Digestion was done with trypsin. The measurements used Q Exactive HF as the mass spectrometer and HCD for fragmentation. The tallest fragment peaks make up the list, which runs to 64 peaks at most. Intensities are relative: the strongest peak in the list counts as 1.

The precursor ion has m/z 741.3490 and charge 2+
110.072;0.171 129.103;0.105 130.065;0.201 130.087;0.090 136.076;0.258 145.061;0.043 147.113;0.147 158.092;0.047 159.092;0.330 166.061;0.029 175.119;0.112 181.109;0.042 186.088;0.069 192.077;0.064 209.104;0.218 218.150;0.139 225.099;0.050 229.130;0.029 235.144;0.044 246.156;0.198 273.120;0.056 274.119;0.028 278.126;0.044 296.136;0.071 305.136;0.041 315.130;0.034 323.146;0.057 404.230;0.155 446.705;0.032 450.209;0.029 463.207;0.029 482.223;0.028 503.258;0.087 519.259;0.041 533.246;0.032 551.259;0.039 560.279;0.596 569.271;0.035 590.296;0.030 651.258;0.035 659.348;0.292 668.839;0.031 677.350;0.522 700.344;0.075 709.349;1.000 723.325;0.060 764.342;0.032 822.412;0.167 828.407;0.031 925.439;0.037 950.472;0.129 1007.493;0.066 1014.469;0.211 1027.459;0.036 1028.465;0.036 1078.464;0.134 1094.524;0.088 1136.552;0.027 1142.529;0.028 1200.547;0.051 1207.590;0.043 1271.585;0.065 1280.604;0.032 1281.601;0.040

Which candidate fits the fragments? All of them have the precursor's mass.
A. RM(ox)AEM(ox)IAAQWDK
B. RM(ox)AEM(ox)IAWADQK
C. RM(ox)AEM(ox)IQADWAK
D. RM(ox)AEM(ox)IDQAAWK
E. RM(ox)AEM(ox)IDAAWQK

Answer C: RM(ox)AEM(ox)IQADWAK.

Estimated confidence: 99%
Peak identities:
129.103 → y1-H2O
130.087 → y1-NH3
147.113 → y1
159.092 → Imm-W
218.150 → y2
404.230 → y3
446.705 → b7²⁺
482.223 → b8²⁺
519.259 → y4
590.296 → y5
651.258 → b5
700.344 → y6-H2O
709.349 → precursor-CH4SO²⁺
764.342 → b6
828.407 → b7-CH4SO
1014.469 → b9-CH4SO
1078.464 → b9
1200.547 → b10-CH4SO
1271.585 → b11-CH4SO